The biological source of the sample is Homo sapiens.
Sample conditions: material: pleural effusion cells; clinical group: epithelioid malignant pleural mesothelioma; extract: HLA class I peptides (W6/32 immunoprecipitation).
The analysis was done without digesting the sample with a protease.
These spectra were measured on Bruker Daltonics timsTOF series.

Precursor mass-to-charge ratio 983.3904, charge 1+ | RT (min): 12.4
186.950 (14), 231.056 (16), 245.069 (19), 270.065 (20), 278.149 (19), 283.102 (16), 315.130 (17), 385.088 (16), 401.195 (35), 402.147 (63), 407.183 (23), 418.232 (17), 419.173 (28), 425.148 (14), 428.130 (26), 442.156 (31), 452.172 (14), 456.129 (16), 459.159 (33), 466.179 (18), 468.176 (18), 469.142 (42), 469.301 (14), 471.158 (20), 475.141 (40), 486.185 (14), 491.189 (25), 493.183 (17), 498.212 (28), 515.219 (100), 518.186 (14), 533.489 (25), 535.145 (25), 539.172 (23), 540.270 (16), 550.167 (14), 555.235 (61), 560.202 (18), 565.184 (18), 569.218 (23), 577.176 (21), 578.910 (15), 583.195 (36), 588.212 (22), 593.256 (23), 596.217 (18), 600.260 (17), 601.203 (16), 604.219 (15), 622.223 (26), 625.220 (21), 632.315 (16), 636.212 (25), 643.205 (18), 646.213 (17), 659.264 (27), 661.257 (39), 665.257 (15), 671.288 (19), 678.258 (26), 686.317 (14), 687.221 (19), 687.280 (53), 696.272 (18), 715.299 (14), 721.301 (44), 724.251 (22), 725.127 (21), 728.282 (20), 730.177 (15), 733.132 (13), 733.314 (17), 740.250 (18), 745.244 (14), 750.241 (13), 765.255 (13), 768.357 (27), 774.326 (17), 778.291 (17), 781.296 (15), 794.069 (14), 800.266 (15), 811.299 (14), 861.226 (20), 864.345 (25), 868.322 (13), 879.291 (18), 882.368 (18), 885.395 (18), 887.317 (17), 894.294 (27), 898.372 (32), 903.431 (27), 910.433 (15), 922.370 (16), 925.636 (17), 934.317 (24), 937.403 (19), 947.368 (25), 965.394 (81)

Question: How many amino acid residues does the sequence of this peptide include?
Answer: It contains 9 residues.

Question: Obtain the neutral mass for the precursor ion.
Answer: It comes to 982.383 Da, via (m/z − 1.00728) × 1.

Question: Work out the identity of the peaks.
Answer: 469.142 y4, 583.195 y5, 696.272 y6, 811.299 y7, 401.195 b4, 687.280 b7, 565.184 y5-H2O, 678.258 y6-H2O, 498.212 b5-NH3, 555.235 b6-NH3

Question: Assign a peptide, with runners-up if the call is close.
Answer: ATDINGDDY (confidence 99%)